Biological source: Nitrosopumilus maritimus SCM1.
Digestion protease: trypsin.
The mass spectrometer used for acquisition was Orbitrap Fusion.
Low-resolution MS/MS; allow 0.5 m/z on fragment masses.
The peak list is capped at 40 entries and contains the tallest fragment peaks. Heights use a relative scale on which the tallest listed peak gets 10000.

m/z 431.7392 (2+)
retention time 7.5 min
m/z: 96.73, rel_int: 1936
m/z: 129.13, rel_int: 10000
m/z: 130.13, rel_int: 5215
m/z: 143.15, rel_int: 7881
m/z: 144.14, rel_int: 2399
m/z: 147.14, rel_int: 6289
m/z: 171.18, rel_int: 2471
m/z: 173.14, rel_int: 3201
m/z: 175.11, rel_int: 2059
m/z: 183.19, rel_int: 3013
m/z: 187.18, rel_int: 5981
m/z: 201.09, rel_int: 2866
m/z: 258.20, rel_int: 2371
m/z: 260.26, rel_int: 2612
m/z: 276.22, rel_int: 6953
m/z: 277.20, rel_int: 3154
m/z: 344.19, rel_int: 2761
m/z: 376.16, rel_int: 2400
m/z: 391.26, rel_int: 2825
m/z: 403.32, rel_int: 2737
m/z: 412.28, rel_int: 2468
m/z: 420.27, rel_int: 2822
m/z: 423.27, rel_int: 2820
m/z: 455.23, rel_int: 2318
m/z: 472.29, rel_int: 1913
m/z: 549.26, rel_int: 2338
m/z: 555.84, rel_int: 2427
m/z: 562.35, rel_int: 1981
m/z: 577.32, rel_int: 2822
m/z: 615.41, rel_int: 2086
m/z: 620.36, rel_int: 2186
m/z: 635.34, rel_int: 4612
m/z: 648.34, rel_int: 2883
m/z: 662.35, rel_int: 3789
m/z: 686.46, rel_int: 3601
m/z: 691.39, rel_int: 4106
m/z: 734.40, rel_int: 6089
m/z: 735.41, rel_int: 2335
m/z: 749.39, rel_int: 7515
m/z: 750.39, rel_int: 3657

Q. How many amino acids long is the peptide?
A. 7 amino acid residues.

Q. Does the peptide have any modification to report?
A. No, none to report.

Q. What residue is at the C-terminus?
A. K, lysine.

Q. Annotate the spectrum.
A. 129.13 is y1-H2O, 147.14 is y1, 734.40 is y6, 635.34 is y5, 391.26 is y3, 260.26 is y2, 735.41 is y6 M+1, 455.23 is b4-NH3, 472.29 is b4

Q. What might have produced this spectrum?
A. {"KVEDMIK": "high"}